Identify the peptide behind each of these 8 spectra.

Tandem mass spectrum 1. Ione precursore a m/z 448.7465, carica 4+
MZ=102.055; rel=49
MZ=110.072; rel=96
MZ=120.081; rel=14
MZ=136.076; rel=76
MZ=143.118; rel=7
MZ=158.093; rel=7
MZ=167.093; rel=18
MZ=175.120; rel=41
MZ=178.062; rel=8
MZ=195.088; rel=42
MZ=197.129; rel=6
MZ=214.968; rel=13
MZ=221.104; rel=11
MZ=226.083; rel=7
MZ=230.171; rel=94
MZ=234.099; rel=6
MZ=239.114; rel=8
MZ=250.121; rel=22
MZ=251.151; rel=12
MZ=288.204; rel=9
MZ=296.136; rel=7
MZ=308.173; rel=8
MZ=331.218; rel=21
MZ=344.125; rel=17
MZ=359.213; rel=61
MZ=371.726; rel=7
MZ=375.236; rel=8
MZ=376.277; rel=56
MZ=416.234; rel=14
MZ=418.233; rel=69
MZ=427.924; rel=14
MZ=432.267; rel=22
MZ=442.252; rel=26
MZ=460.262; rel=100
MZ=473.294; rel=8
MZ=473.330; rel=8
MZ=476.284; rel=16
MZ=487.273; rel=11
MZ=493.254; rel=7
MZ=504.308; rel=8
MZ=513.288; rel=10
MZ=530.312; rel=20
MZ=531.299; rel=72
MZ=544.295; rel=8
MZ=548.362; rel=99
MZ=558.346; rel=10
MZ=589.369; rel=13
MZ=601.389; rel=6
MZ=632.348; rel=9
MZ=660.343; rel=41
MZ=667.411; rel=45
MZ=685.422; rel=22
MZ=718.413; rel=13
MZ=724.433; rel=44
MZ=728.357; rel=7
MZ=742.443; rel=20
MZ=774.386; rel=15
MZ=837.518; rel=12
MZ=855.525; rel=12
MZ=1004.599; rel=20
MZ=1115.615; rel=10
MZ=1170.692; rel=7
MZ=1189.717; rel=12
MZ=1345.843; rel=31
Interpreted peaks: y1 +K[TMT6plex] = 376.277 | y3 +TA = 548.362 | y4 +H = 685.422 | y5 +G = 742.443 | y5(2+) = 371.726 | y6 +L = 855.525 | b1 +[TMT6plex]-E = 359.213 | b2 +T = 460.262 | b3 +A = 531.299 | b4 +E = 660.343 | b5 +N = 774.386 | y4-18 = 667.411 | y5-18 = 724.433 | y6-18 = 837.518 | y8-17 = 1115.615 | b2-18 = 442.252 | b3-18 = 513.288 | a1 = 331.218 | a2 = 432.267 | a4 = 632.348 | internal-GH-28 = 167.093 | internal-GH = 195.088 | internal-HT-18 = 221.104 | internal-HT = 239.114 | internal-GHT = 296.136 | internal-LGH = 308.173 | imm(E) = 102.055 | imm(H) = 110.072 | imm(Y) = 136.076 | whole tag = 230.171
Top hit: [TMT6plex]-ETAENYLGHTAK[TMT6plex]
Confidence: confident, 99%
Theoretical neutral mass: 1790.9569 Da
Source protein: Stress-70 protein, mitochondrial (HSPA9, P38646)
Residues: 176-187

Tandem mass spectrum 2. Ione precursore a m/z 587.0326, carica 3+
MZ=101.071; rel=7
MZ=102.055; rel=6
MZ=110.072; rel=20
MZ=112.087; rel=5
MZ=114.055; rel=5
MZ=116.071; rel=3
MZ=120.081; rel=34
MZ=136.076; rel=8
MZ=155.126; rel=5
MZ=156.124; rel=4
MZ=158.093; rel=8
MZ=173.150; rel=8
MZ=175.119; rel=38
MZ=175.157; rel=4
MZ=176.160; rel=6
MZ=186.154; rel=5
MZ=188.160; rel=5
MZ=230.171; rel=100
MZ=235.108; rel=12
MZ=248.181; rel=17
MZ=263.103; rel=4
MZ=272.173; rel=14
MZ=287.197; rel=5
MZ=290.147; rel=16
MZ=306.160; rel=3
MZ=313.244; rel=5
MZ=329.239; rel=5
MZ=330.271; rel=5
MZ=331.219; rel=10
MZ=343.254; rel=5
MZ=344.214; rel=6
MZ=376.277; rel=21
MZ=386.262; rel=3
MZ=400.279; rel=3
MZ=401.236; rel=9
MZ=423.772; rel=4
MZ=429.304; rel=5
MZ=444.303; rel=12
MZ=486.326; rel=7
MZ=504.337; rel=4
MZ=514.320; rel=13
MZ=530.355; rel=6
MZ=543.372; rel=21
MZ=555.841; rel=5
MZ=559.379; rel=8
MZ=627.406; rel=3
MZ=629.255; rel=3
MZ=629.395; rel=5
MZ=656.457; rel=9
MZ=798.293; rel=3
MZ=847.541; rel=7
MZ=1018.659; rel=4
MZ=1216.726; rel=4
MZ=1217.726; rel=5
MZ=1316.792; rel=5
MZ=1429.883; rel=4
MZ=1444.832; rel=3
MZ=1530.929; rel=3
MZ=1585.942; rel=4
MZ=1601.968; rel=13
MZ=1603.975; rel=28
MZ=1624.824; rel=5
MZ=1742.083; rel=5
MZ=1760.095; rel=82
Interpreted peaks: y1 +R = 175.119 | y6(2+) = 423.772 | y9 +LQE = 1216.726 | b1 +[TMT6plex]-T = 331.219 | b2 +I = 444.303 | b3 +V = 543.372 | b4 +L = 656.457 | y1-17 = 158.093 | y4-17 = 629.395 | imm(Q) = 101.071 | imm(E) = 102.055 | imm(R-17) = 112.087 | whole tag = 230.171 | y9+i = 1217.726
Top hit: [TMT6plex]-TIVLQESIGK[TMT6plex]GR
Confidence: confident, 99%
Theoretical neutral mass: 1758.0769 Da
Source protein: TGF-beta receptor type-1 (TGFBR1, P36897)
Residues: 204-215

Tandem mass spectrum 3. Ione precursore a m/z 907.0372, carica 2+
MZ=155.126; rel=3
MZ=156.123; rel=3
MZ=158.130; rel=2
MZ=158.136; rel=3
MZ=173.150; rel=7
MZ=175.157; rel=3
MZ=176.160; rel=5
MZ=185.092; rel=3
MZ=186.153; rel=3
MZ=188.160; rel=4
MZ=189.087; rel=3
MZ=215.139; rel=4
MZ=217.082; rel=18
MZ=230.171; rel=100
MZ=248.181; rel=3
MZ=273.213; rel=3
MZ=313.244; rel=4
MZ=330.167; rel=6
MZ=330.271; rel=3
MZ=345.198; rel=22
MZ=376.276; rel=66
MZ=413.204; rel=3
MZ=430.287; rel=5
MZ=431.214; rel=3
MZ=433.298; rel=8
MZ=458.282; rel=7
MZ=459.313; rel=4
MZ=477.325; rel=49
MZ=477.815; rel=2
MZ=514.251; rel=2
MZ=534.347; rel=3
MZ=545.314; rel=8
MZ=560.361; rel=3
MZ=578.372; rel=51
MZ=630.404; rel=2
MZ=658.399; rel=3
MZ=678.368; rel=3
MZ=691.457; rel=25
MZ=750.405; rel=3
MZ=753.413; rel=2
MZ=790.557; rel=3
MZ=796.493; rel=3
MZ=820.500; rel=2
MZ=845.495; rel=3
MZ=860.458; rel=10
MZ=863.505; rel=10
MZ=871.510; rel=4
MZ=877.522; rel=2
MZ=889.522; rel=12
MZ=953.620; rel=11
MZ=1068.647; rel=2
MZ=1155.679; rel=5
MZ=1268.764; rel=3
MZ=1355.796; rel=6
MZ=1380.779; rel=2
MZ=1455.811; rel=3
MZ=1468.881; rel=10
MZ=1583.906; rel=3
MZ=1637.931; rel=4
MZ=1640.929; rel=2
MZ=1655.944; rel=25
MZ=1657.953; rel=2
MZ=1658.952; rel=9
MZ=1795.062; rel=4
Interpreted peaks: y1 +K[TMT6plex] = 376.276 | y2 +G = 433.298 | y3 +K[TMT6plex] = 790.557 | y4 +Y = 953.620 | y5 +D = 1068.647 | y6 +S = 1155.679 | y7 +L = 1268.764 | y8 +S = 1355.796 | y9 +I = 1468.881 | b1 +[TMT6plex]-D = 345.198 | b2 +I = 458.282 | b3 +S = 545.314 | b4 +L = 658.399 | b6 +SD = 860.458 | b8 +YK[TMT6plex] = 1380.779 | a2 = 430.287 | a4 = 630.404 | whole tag = 230.171
Top hit: [TMT6plex]-DISLSDYK[TMT6plex]GK[TMT6plex]
Confidence: confident, 99%
Theoretical neutral mass: 1812.0601 Da
Source protein: Peroxiredoxin-1 (PRDX1, Q06830)
Residues: 28-37

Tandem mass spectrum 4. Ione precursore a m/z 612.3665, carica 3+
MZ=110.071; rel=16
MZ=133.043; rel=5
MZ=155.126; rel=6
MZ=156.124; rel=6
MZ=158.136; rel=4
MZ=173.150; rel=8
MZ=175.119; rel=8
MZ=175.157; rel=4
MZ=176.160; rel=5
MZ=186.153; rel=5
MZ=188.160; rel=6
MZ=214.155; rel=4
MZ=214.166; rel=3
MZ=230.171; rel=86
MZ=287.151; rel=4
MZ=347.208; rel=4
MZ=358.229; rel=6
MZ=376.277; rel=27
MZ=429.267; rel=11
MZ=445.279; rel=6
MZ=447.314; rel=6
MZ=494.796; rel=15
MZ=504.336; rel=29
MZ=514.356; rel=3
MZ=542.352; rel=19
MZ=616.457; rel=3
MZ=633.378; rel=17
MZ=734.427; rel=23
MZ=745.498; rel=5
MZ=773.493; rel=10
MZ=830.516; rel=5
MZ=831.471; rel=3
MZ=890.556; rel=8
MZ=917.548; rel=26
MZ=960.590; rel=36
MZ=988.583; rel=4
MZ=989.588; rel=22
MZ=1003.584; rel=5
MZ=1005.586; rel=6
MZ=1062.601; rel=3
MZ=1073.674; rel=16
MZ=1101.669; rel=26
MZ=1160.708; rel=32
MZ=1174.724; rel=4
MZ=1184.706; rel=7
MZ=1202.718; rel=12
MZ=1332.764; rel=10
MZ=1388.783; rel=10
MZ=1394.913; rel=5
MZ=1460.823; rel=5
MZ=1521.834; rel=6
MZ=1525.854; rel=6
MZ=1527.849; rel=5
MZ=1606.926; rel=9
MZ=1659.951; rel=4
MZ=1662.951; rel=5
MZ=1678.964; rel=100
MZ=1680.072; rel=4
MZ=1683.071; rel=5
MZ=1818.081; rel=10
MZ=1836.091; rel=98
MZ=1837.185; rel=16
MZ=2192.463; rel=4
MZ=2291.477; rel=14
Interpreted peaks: y1 +K[TMT6plex] = 376.277 | y2 +A = 447.314 | y3 +G = 504.336 | y4 +E = 633.378 | y5 +T = 734.427 | y8 +SAL = 1005.586 | y9 +G = 1062.601 | b3 +[TMT6plex]-GK[TMT6plex]E = 773.493 | b4 +G = 830.516 | b5 +S = 917.548 | b6 +A = 988.583 | b6(2+) = 494.796 | b7 +L = 1101.669 | b8 +T = 1202.718 | b10 +EG = 1388.783 | b8-18 = 1184.706 | a2 = 616.457 | a3 = 745.498 | a6 = 960.590 | a7 = 1073.674 | a8 = 1174.724 | whole tag = 230.171
Top hit: [TMT6plex]-GK[TMT6plex]EGSALTEGAK[TMT6plex]
Confidence: confident, 99%
Theoretical neutral mass: 1834.0769 Da
Source protein: Band 4.1-like protein 3 (EPB41L3, Q9Y2J2)
Residues: 891-902

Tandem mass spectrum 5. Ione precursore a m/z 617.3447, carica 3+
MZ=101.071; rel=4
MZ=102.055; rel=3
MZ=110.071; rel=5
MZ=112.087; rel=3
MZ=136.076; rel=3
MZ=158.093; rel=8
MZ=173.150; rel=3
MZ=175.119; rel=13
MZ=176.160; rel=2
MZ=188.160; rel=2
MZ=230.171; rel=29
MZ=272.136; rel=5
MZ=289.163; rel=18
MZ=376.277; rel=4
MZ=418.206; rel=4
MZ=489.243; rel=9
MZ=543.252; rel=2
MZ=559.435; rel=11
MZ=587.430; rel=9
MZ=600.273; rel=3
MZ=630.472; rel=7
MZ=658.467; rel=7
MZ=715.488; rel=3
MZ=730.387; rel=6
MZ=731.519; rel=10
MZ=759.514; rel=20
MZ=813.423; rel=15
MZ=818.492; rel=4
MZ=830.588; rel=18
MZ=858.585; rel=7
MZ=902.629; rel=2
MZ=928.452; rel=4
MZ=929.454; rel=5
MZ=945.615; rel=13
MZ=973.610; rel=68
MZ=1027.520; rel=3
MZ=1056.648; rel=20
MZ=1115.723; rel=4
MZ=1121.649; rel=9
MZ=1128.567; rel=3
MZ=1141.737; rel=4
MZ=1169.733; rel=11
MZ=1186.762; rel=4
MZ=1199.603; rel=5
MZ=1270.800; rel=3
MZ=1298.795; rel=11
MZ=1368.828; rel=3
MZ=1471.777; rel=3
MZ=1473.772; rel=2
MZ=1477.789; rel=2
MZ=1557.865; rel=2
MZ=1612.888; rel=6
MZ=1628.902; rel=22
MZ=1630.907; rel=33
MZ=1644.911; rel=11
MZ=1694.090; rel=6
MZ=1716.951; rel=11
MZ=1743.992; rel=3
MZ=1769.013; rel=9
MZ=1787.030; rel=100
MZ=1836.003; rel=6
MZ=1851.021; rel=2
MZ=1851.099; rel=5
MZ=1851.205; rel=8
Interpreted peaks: y1 +R = 175.119 | y3 +GG = 289.163 | y4 +E = 418.206 | y5 +A = 489.243 | y7 +LQ = 730.387 | b1 +[TMT6plex]-K[TMT6plex] = 587.430 | b2 +A = 658.467 | b3 +T = 759.514 | b4 +V = 858.585 | b5 +D = 973.610 | y1-17 = 158.093 | y3-17 = 272.136 | y6-17 = 600.273 | y8-64 = 813.423 | y9-64 = 928.452 | y10-64 = 1027.520 | y11-64 = 1128.567 | y12-64 = 1199.603 | b6-64 = 1056.648 | b7-64 = 1169.733 | b9-64 = 1368.828 | a1 = 559.435 | a2 = 630.472 | a3 = 731.519 | a4 = 830.588 | a5 = 945.615 | imm(Q) = 101.071 | imm(E) = 102.055 | imm(R-17) = 112.087 | whole tag = 230.171
Top hit: [TMT6plex]-K[TMT6plex]ATVDM[Oxidation]LQAEGGR
Confidence: confident, 99%
Theoretical neutral mass: 1849.0133 Da
Source protein: Microtubule-actin cross-linking factor 1, isoforms 6/7 (MACF1, O94854)
Residues: 1525-1537

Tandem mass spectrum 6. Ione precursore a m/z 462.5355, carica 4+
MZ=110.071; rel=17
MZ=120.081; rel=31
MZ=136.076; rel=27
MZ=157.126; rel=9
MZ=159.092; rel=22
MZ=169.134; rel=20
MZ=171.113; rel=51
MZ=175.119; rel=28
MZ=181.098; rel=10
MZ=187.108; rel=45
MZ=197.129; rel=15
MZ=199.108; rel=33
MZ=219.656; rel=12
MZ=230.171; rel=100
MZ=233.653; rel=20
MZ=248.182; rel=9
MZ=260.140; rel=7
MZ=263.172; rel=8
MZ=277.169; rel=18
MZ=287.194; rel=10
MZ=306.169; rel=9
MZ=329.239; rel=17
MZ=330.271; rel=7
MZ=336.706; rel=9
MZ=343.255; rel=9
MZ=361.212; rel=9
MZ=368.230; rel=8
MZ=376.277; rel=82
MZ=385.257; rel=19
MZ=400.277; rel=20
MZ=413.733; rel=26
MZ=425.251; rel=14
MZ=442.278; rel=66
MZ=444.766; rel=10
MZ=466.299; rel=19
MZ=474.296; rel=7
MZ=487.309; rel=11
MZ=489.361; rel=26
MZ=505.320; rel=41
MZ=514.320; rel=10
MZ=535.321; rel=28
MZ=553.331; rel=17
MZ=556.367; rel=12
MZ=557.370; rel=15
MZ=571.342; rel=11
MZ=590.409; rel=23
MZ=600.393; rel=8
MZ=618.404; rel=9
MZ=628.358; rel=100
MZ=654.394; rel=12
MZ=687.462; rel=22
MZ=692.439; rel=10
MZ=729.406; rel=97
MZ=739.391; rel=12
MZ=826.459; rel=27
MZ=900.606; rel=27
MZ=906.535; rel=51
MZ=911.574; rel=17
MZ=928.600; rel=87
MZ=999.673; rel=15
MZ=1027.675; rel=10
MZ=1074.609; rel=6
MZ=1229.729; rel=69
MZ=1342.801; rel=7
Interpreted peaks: y1 +K[TMT6plex] = 376.277 | y2 +E = 505.320 | y3 +L = 618.404 | b1 +[TMT6plex]-G = 287.194 | b2 +L = 400.277 | b3 +N = 514.320 | b4 +G = 571.342 | b5 +K[TMT6plex] = 928.600 | b6 +V = 1027.675 | b8 +SD = 1229.729 | b9 +L = 1342.801 | y2-18 = 487.309 | y3-18 = 600.393 | b4-18 = 553.331 | b5-17 = 911.574 | a5 = 900.606 | a6 = 999.673 | whole tag = 230.171
Top hit: [TMT6plex]-GLNGK[TMT6plex]VSDLEK[TMT6plex]
Confidence: confident, 99%
Theoretical neutral mass: 1846.1132 Da
Source protein: Spectrin alpha chain, non-erythrocytic 1 (SPTAN1, Q13813)
Residues: 1953-1963

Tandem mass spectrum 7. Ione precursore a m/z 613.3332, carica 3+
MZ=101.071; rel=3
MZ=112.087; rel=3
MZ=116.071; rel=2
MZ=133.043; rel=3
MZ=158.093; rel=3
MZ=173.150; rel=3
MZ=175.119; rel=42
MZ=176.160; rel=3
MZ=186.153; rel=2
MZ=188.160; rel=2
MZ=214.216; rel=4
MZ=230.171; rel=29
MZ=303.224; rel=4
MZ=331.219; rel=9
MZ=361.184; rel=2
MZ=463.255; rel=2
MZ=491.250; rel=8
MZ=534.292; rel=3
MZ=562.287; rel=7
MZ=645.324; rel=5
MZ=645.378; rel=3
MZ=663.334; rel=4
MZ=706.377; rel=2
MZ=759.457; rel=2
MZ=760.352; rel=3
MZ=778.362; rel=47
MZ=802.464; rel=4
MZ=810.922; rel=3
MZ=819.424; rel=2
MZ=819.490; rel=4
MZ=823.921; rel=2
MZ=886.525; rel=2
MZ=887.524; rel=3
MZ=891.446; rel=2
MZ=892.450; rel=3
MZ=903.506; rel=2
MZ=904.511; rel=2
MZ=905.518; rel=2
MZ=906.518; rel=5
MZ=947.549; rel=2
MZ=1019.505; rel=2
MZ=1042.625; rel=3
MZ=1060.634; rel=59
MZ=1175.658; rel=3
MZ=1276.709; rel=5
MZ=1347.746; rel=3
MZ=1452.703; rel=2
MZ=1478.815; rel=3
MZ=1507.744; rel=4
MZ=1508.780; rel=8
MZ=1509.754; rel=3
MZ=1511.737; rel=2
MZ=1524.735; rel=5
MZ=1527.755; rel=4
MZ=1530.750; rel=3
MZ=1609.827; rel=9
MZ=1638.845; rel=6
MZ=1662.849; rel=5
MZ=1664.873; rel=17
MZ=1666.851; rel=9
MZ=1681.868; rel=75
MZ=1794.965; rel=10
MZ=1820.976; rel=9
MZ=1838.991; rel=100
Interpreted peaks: y1 +R = 175.119 | y3 +AD = 361.184 | y5 +TK[TMT6plex] = 819.490 | y6 +Q = 947.549 | y7 +L = 1060.634 | y8 +D = 1175.658 | y9 +T = 1276.709 | y10 +A = 1347.746 | b1 +[TMT6plex]-T = 331.219 | b2 +C[Carbamidomethyl] = 491.250 | b3 +A = 562.287 | b4 +T = 663.334 | b5 +D = 778.362 | b6 +L = 891.446 | b7 +Q = 1019.505 | y1-17 = 158.093 | y5-17 = 802.464 | y7-18 = 1042.625 | b4-18 = 645.324 | b5-18 = 760.352 | b11-17(2+) = 823.921 | a1 = 303.224 | a2 = 463.255 | a3 = 534.292 | internal-TK[TMT6plex]AD = 645.378 | imm(Q) = 101.071 | imm(R-17) = 112.087 | imm(C(cam)) = 133.043 | whole tag = 230.171
Top hit: [TMT6plex]-TC[Carbamidomethyl]ATDLQTK[TMT6plex]ADR
Confidence: confident, 99%
Theoretical neutral mass: 1836.9769 Da
Source protein: 3'(2'),5'-bisphosphate nucleotidase 1 (BPNT1, O95861)
Residues: 41-52

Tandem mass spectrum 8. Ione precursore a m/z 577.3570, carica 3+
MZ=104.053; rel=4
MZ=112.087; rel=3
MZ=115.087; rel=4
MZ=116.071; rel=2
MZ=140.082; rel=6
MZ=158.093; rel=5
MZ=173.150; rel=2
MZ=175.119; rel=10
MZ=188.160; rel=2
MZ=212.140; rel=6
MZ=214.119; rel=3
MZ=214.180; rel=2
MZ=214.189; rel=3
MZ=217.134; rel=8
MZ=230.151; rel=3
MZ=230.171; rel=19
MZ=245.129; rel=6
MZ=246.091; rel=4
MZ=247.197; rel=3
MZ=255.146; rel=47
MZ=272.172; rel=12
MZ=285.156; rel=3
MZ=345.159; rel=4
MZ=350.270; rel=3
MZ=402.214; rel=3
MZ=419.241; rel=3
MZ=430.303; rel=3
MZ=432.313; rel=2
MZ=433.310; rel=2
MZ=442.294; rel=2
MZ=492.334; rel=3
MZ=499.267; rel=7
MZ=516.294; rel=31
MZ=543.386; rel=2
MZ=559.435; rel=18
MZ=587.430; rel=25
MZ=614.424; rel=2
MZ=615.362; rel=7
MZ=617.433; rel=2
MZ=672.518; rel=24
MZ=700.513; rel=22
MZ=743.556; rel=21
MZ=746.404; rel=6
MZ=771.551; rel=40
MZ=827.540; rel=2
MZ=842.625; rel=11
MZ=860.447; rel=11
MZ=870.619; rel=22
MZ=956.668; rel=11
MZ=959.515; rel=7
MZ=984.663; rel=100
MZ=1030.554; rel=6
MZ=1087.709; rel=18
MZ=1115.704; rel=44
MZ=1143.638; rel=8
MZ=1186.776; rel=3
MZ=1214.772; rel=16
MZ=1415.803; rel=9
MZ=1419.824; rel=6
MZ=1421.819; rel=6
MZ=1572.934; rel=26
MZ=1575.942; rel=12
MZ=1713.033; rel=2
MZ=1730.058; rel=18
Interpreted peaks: y1 +R = 175.119 | y2 +P = 272.172 | y3 +F = 419.241 | y4 +P = 516.294 | y5 +V = 615.362 | y6 +M = 746.404 | y7 +N = 860.447 | y8 +V = 959.515 | y9 +A = 1030.554 | y10 +L = 1143.638 | b1 +[TMT6plex]-K[TMT6plex] = 587.430 | b2 +L = 700.513 | b3 +A = 771.551 | b4 +V = 870.619 | b5 +N = 984.663 | b6 +M = 1115.704 | b7 +V = 1214.772 | y1-17 = 158.093 | y2-17 = 255.146 | y3-17 = 402.214 | y4-17 = 499.267 | a1 = 559.435 | a2 = 672.518 | a3 = 743.556 | a4 = 842.625 | a5 = 956.668 | a6 = 1087.709 | a7 = 1186.776 | p = 1730.058 | internal-VN = 214.119 | internal-PF-28 = 217.134 | internal-PF = 245.129 | internal-NM = 246.091 | internal-AVN = 285.156 | internal-VNM = 345.159 | imm(M) = 104.053 | imm(R-17) = 112.087 | whole tag = 230.171
Top hit: [TMT6plex]-K[TMT6plex]LAVNMVPFPR
Confidence: confident, 99%
Theoretical neutral mass: 1729.0479 Da

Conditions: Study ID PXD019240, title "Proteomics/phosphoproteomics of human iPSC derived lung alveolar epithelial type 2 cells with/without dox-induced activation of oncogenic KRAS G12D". Source organism: Homo sapiens. Enzyme: trypsin. The data come from Q Exactive HF-X. Where isotope peaks gave a fragment's charge, it was converted to its singly charged m/z.